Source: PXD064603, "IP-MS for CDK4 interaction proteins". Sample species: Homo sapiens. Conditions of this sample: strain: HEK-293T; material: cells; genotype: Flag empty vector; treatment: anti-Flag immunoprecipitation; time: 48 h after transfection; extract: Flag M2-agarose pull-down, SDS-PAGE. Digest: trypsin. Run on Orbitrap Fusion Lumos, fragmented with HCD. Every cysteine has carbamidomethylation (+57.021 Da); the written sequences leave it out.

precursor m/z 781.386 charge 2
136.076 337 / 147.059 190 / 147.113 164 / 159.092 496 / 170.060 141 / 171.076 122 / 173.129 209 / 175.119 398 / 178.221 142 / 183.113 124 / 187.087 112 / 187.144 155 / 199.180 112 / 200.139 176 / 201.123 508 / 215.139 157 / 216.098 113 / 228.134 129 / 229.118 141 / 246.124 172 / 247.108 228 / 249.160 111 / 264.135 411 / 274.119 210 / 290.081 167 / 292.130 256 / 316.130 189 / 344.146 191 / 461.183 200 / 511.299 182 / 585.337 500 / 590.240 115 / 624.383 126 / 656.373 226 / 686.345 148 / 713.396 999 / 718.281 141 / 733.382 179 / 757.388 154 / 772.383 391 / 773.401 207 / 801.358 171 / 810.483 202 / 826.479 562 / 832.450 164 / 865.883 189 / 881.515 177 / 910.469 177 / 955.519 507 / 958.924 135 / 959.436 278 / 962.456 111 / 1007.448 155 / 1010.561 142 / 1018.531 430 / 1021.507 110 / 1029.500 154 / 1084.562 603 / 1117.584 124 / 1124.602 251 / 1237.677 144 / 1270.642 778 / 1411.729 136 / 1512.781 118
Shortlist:
1. QYWEELGAPEALR, probability 99%
Elemental formula: C71H104N18O22; Theoretical neutral mass: 1560.7573 Da; Explained intensity: 47%; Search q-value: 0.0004; From protein: DNA-directed RNA polymerase, mitochondrial (POLRMT, O00411); Species: Homo sapiens; Observed mass: 1560.757 Da; Stretches of unproven order: Q1-Y2, P9-L12
Assigned peaks:
ion	m/z
Y immonium	136.076
W immonium	159.092
y1	175.119
a2	264.135
b2-H2O	274.119
b2	292.130
internal WE	316.130
b3-NH3	461.183
y5	585.337
y6	656.373
y7	713.396
b5-H2O	718.281
p-H2O++	772.383
y8	826.479
y9	955.519
y10	1084.562
y11	1270.642